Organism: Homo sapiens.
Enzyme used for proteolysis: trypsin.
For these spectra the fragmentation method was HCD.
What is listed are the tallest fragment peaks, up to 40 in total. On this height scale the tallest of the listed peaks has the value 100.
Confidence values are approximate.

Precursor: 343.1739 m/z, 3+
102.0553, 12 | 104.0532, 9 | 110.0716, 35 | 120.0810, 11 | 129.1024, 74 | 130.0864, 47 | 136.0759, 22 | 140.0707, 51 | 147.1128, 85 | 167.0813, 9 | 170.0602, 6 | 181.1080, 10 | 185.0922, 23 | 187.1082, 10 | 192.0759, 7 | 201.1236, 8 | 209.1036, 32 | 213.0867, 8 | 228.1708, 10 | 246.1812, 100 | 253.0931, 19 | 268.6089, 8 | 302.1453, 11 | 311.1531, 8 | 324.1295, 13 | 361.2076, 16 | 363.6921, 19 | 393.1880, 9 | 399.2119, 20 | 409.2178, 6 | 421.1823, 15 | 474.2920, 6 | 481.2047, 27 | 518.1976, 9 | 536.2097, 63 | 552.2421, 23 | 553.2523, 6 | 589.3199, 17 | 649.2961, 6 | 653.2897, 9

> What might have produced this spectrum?
ETAHDLDVK, probability 0.99

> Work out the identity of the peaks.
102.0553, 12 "a1" | 104.0532, 9 "unassigned" | 110.0716, 35 "imm H" | 120.0810, 11 "unassigned" | 129.1024, 74 "y1-H2O" | 130.0864, 47 "y1-NH3" | 136.0759, 22 "unassigned" | 140.0707, 51 "unassigned" | 147.1128, 85 "y1" | 167.0813, 9 "unassigned" | 170.0602, 6 "unassigned" | 181.1080, 10 "y3^2" | 185.0922, 23 "unassigned" | 187.1082, 10 "unassigned" | 192.0759, 7 "unassigned" | 201.1236, 8 "unassigned" | 209.1036, 32 "int AH" | 213.0867, 8 "b2-H2O" | 228.1708, 10 "y2-H2O" | 246.1812, 100 "y2" | 253.0931, 19 "int HD" | 268.6089, 8 "b5-H2O^2" | 302.1453, 11 "unassigned" | 311.1531, 8 "unassigned" | 324.1295, 13 "int AHD" | 361.2076, 16 "y3" | 363.6921, 19 "y6^2" | 393.1880, 9 "unassigned" | 399.2119, 20 "y7^2" | 409.2178, 6 "unassigned" | 421.1823, 15 "b4-H2O" | 474.2920, 6 "y4" | 481.2047, 27 "int HDLD" | 518.1976, 9 "unassigned" | 536.2097, 63 "b5-H2O" | 552.2421, 23 "unassigned" | 553.2523, 6 "unassigned" | 589.3199, 17 "y5" | 649.2961, 6 "b6-H2O" | 653.2897, 9 "unassigned"